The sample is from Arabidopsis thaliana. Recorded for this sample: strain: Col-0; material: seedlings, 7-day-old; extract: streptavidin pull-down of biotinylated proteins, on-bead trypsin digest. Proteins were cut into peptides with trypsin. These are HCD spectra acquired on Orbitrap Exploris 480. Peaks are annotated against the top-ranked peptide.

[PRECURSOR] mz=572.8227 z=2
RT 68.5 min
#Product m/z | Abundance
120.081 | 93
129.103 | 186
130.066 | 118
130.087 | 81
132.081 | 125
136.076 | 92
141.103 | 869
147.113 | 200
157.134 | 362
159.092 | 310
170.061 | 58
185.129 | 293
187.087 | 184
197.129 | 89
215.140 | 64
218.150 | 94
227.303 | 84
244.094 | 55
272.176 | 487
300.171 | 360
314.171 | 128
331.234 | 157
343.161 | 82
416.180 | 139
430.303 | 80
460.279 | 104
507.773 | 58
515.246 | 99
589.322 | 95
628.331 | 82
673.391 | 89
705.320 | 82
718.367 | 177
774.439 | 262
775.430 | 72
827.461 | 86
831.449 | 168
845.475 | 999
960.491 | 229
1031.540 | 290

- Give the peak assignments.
  129.103,y1-H2O
130.087,y1-NH3
147.113,y1
157.134,internal LA-CO
159.092,W immonium
185.129,internal LA
218.150,y2
244.094,internal NE
272.176,a2
300.171,b2
331.234,y3
343.161,internal NEV
416.180,internal ATNE
430.303,y4
507.773,y9-NH3++
673.391,y6
774.439,y7
827.461,y8-H2O
845.475,y8

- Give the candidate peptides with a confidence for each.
  LWATNEVLAK
Match confidence: near certain, 99%

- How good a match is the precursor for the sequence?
  The expected m/z is 572.8217, making the error +1.8 ppm.

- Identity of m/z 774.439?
  m/z 774.439 is labelled y7, which refers to the last 7 residues (TNEVLAK), charge 1+.

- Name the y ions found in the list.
  y1, y2, y3, y4, y6, y7 and y8.

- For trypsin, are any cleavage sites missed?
  None.